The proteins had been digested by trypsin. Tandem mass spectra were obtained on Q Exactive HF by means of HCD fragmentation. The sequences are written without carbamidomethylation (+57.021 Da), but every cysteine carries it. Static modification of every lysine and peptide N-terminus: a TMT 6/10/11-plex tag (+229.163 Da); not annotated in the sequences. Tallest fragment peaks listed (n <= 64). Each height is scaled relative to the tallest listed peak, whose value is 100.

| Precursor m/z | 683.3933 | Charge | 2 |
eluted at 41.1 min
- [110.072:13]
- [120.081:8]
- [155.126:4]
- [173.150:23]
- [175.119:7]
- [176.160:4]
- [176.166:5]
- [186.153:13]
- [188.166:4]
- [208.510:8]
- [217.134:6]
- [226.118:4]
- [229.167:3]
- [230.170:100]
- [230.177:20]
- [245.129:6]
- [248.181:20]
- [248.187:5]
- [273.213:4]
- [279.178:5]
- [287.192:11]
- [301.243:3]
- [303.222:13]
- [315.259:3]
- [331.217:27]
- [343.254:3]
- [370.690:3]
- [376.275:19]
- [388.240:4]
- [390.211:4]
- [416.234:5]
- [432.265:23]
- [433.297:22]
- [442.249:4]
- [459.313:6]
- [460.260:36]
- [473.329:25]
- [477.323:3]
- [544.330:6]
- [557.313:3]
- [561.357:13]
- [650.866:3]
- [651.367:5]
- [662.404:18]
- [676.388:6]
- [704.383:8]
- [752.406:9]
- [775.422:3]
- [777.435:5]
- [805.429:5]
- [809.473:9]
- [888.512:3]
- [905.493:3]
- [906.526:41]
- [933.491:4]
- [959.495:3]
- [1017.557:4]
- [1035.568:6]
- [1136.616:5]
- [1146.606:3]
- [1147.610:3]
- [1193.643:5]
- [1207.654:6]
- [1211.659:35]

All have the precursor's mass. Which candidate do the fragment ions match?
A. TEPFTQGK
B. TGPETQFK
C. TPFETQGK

Answer: A

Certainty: firm
Peak annotations:
mz,ion
120.081,Imm-F
230.170,tag ion
303.222,a1
331.217,b1
376.275,y1
432.265,a2
433.297,y2
442.249,b2-H2O
460.260,b2
544.330,y3-NH3
557.313,b3
561.357,y3
662.404,y4
676.388,a4
704.383,b4
777.435,a5
805.429,b5
809.473,y5
888.512,y6-H2O
905.493,a6
906.526,y6
933.491,b6
1017.557,y7-H2O
1035.568,y7